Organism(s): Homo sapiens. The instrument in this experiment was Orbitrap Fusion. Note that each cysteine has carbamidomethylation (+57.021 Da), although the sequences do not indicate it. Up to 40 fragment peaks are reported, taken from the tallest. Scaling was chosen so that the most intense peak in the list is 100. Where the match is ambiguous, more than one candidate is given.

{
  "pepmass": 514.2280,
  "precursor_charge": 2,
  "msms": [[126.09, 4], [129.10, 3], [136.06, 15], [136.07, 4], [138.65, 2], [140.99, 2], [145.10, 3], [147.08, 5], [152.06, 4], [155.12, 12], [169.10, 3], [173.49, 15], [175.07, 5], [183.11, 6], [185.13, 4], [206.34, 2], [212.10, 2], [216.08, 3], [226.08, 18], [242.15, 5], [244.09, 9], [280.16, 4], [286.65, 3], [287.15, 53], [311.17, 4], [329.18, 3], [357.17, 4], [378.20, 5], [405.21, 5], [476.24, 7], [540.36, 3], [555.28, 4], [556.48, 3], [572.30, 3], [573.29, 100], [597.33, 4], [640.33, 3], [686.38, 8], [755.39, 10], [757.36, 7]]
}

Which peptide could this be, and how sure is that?
SSS(+79.97)LPAYGR(+10.01)
Confidence: firm

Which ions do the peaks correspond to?
imm(Y) (136.07) | a2 (147.08) | internal PA (169.10) | b2 (175.07) | y1 (185.13) | y2 (242.15) | b3-H3PO4 (244.09) | y5^2 (287.15) | b4-H3PO4 (357.17) | y7-H3PO4^2 (378.20) | y3 (405.21) | y4 (476.24) | y5 (573.29) | y6 (686.38) | y7-H3PO4 (755.39)

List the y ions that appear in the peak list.
y1, y2, y3, y4, y5 and y6.

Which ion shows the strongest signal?
That peak, m/z 573.29, is y5: the last 5 residues (PAYGR), charge 1+.

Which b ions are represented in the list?
b2.

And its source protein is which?
Dematin (DMTN, Q08495), residues 287 to 295.